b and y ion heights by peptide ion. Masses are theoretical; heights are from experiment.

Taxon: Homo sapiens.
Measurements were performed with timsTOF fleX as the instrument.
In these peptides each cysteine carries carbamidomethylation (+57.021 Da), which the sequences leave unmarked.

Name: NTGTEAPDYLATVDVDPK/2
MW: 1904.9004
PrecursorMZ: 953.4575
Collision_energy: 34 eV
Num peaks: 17
374.167 27 b4
503.210 24 b5
573.288 48 y5
574.247 100 b6
672.356 37 y6
773.404 23 y7
844.441 33 y8
957.525 13 y9
1062.474 14 b10
1120.589 19 y10
1234.559 41 b12
1332.668 5 y12
1333.627 27 b13
1448.654 35 b14
1532.748 20 y14
1547.722 27 b15
1662.749 6 b16

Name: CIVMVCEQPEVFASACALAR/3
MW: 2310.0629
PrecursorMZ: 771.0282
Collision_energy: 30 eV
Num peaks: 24
274.122 58 b2
373.190 40 b3
483.745 32 y9++
504.231 19 b4
533.279 59 y10++
590.308 24 y5
603.299 35 b5
646.327 89 y12++
661.345 56 y6
748.377 100 y7
763.330 38 b6
819.414 36 y8
854.893 39 y15++
892.373 35 b7
904.427 28 y16++
966.483 49 y9
969.947 41 y17++
1019.481 39 y18++
1020.431 72 b8
1065.551 14 y10
1117.484 20 b9
1246.526 32 b10
1291.646 35 y12
1345.595 36 b11

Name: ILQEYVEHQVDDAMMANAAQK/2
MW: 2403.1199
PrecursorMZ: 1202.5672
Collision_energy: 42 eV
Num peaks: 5
531.289 100 y5
733.366 60 y7
1012.510 64 b8
1239.637 12 b10
1469.691 37 b12